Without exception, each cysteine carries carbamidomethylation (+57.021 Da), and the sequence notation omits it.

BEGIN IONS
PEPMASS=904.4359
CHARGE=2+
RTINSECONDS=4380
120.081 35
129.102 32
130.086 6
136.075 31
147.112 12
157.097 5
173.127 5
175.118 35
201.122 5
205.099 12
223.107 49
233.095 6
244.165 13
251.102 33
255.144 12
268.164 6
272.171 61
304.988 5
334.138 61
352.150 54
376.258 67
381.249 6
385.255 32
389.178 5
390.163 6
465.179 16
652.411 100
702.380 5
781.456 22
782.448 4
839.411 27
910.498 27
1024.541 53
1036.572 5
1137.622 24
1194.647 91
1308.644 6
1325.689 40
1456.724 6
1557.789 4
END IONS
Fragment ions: 175.12: y1, 272.17: y2, 385.26: y3, 652.41: y6, 781.46: y7, 910.50: y8, 1024.54: y9, 1137.62: y10, 1194.65: y11, 1325.69: y12, 1456.72: y13, 251.10: b2, 352.15: b3, 255.14: y2-NH3, 233.10: b2-H2O, 334.14: b3-H2O, 465.18: b4-H2O, 223.11: a2, 268.16: internal PGI, 381.25: internal PGII, 136.08: imm Y
Shortlist:
- SYTMMGLNEEPGIIPR (firm, 99%)
Formula: C78H126N20O25S2
Calculated mass: 1806.8644 Da
Mass error: -4.0 ppm
Intensity explained: 75%
Bonds covered: 12 of 15
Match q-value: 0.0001
From protein: Kinesin-like protein KIF14 (Kif14, L0N7N1)
Order taken from the database: S1-Y2, P11-I13

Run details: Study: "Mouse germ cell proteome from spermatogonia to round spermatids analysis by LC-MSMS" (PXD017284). Species sampled: Mus musculus. Experimental condition: material: male germ cells; fraction: fraction 3. The digestion used trypsin. Precursors were fragmented using HCD; instrument: Q Exactive HF.